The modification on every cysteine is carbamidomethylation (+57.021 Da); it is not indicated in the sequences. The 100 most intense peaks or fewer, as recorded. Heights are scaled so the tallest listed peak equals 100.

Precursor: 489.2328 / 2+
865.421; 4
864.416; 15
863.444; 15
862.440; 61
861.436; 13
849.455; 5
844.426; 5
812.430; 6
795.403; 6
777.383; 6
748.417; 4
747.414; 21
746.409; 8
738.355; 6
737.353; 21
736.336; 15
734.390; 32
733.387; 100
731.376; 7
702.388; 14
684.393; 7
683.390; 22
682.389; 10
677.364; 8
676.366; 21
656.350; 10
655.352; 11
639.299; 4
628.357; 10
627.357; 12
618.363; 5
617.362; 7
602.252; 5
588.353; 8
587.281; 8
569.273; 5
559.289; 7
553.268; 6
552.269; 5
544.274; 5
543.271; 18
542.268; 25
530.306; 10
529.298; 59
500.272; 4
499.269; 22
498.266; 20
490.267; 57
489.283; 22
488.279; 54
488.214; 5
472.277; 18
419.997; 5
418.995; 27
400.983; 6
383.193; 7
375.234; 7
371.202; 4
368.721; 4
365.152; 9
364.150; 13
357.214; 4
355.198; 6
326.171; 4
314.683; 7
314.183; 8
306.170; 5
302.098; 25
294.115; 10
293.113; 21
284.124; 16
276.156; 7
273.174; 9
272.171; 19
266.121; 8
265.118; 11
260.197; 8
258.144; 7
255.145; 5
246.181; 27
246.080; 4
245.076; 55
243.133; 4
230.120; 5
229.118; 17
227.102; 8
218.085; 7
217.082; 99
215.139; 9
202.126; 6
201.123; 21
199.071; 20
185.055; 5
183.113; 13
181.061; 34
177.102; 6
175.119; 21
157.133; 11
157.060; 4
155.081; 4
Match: DEGFGPEVK
Posterior probability: 0.99
Close rivals: none
PTMs: none
Calculated monoisotopic mass: 976.4502 Da
Bond coverage: 5 of 8
Protein match: Glutamyl-tRNA(Gln) amidotransferase subunit A (gatA, O66610)
Precursor neutral mass: 976.451 Da
Annotation:
246.181,y2
472.277,y4
529.298,y5
676.366,y6
733.387,y7
245.076,b2
302.098,b3
357.214,y3-H2O
844.426,y8-H2O
217.082,a2
284.124,internal-GPE
326.171,internal-PEV
383.193,internal-GPEV
218.085,a2 isotope
246.080,b2 isotope
530.306,y5 isotope
677.364,y6 isotope
734.390,y7 isotope

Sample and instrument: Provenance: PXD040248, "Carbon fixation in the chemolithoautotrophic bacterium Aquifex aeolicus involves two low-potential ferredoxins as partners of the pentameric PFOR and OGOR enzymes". The sample is from Aquifex aeolicus. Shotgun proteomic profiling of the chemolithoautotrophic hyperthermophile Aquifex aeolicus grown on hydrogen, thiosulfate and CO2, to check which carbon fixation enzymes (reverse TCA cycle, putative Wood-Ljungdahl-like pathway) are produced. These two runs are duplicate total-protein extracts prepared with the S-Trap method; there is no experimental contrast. Sample conditions: strain: VF5; material: cells; medium: SME mineral medium with thiosulfate under H2/CO2; time: late exponential phase; extract: total protein extract (5% SDS), S-Trap digestion. Proteins were proteolysed with trypsin. Spectra were recorded on Q Exactive using HCD fragmentation.